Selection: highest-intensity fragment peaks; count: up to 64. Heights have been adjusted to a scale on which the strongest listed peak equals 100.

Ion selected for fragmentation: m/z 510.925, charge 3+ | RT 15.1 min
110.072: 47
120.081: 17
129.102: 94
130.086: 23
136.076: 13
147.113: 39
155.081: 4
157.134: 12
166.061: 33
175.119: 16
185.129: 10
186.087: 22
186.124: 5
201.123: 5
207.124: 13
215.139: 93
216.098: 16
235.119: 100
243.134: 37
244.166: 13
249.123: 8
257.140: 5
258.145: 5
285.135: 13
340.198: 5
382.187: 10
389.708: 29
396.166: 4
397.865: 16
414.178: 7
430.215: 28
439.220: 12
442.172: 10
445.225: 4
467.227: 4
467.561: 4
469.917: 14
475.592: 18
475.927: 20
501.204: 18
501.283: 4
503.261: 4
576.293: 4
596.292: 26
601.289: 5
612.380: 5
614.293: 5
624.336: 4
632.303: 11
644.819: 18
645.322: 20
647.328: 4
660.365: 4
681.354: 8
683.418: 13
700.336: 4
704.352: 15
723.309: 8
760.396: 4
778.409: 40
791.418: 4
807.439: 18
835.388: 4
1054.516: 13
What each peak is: 147.113 -> y1, 439.220 -> y3, 624.336 -> y5, 681.354 -> y6, 778.409 -> y7, 389.708 -> y7^2, 1054.516 -> y9, 596.292 -> y10^2, 397.865 -> y10^3, 644.819 -> y11^2, 430.215 -> y11^3, 243.134 -> b2, 129.102 -> y1-H2O, 130.086 -> y1-NH3, 258.145 -> y2-H2O, 760.396 -> y7-H2O, 445.225 -> y8-H2O^2, 700.336 -> y12-H2O^2, 215.139 -> a2, 340.198 -> internal-PGGK, 382.187 -> internal-PHF, 396.166 -> internal-HFE-H2O, 414.178 -> internal-HFE, 503.261 -> internal-PGGKY, 632.303 -> internal-PGGKYE, 110.072 -> immonium H, 120.081 -> immonium F, 136.076 -> immonium Y, 645.322 -> y11^2 M+1
Candidates:
1. IEPHFEPGGKYEK (near certain, 99%)
PTMs: none; Chemical formula: C71H103N17O21; Calculated monoisotopic mass: 1529.7514 Da; Bonds covered: 8 of 12; From protein: Na(+)-translocating NADH-quinone reductase subunit B (nqrB, B6EIC4); Location: 10-22; Organism: Aliivibrio salmonicida; Stretches of unproven order: I1-E2, F5-E6, G9-K10, Y11-E12

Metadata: The sample material stems from Aliivibrio salmonicida LFI1238. Conditions of this sample: strain: LFI1238; medium: minimal medium with 1% beta-chitin as sole carbon source; time: mid-exponential phase. Protein cleavage by trypsin. Spectra were recorded on Q Exactive using HCD fragmentation.